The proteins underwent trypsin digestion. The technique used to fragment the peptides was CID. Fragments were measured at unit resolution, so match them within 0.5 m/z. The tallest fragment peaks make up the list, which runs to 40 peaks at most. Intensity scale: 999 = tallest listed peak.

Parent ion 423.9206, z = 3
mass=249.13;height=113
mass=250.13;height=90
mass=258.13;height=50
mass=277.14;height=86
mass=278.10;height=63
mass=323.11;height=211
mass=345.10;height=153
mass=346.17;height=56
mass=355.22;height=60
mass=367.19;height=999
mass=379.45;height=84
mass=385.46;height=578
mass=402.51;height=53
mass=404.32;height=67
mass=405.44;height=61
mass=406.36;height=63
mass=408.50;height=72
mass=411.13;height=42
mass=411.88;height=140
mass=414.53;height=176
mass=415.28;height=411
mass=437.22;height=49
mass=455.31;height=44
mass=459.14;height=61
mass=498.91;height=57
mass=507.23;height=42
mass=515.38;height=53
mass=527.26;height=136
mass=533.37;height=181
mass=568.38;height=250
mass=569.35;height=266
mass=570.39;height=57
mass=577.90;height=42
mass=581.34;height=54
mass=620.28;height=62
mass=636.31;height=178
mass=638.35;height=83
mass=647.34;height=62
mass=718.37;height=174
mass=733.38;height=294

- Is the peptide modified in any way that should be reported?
  Yep: a heavy SILAC label on K3, a heavy SILAC label on K10 and a heavy SILAC label on K11.

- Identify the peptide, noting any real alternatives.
  DTK[+8.0142]IDGVEIK[+8.0142]K[+8.0142]
Estimated probability: 99%

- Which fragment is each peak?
  345.10 y6^2; 404.32 y3; 515.38 y4-H2O; 527.26 y9^2; 533.37 y4; 577.90 y10^2; 581.34 b5; 620.28 b6-H2O; 638.35 b6

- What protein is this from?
  Uncharacterized protein SAV1226 (SAV1226, Q99UP2), residues 455 to 465.

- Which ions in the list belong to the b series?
  b5 and b6.